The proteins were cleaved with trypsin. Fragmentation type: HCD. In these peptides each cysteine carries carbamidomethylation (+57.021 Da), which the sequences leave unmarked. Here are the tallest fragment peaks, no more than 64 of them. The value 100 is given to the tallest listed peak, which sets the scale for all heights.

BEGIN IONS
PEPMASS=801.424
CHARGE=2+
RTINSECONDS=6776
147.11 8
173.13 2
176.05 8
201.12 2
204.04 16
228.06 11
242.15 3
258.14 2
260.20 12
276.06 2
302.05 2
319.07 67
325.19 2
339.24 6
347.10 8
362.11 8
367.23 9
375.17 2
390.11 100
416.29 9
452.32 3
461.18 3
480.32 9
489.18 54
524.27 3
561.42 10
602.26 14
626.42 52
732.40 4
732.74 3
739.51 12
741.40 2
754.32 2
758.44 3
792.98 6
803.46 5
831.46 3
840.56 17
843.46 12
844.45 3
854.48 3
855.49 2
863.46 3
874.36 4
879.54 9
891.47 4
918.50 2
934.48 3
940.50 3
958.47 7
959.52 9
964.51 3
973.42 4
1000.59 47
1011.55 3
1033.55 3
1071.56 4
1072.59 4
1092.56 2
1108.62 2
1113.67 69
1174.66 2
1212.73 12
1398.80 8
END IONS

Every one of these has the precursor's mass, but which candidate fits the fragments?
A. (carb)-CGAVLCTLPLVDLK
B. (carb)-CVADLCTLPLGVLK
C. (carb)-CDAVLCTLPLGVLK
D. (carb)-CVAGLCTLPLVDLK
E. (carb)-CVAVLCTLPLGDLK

C
How many b and y ions match? 4 for A, 12 for B, 15 for C, 4 for D and 4 for E.

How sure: very high
Labelled peaks:
147.11,y1
176.05,a1
204.04,b1
260.20,y2
319.07,b2
362.11,a3
367.23,PLGV internal
375.17,LCT internal
390.11,b3
416.29,y4
480.32,PLGVL internal
489.18,b4
602.26,b5
626.42,y6
739.51,y7
840.56,y8
1000.59,y9
1113.67,y10
1212.73,y11
1398.80,y13